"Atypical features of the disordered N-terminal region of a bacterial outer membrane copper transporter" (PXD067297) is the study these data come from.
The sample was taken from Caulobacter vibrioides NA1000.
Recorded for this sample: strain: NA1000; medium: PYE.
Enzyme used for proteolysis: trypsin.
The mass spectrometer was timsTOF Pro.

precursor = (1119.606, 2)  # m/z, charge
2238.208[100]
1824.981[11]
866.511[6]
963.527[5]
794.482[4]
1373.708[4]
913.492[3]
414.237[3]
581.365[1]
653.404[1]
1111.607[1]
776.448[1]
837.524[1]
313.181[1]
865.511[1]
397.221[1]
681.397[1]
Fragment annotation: y14 = 1373.708, y19 = 1824.981, y20++ = 963.527, b4 = 313.181, b5 = 414.237, b8 = 681.397, b9 = 794.482, b10 = 865.511, a8 = 653.404, a10 = 837.524, p = 2238.208
Suggested sequence: GGVVTPGLIAPSSNLGASEISGVR, about even